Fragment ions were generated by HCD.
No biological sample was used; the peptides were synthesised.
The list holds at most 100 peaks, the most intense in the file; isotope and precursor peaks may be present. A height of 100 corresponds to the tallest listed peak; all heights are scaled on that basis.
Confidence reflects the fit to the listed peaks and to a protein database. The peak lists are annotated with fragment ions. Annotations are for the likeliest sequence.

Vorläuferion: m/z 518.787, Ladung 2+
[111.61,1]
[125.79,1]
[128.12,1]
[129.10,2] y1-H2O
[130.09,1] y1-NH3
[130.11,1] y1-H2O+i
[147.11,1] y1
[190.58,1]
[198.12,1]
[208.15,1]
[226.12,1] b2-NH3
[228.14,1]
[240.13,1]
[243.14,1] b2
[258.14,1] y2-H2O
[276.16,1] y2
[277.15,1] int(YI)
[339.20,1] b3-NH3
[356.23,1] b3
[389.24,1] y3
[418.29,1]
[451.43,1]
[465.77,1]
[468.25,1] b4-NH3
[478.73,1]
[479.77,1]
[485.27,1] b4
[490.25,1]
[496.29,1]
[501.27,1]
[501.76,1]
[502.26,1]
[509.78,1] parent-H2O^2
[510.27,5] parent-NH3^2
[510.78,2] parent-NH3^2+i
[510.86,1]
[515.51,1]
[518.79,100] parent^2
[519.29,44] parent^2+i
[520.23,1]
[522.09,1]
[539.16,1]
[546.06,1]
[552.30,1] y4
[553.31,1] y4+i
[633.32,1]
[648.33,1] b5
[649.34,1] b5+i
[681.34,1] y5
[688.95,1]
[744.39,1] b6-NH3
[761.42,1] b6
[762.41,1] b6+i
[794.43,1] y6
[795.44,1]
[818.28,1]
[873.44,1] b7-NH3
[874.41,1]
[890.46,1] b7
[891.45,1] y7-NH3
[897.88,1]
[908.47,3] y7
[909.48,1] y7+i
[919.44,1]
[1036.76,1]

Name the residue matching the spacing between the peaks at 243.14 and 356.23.
The gap is 113.09, which matches leucine or isoleucine (L/I), residue mass 113.08.

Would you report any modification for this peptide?
No, there is none to report.

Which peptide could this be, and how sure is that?
1. KNLEYIEK [very high]

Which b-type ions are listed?
b2, b3, b4, b5, b6 and b7.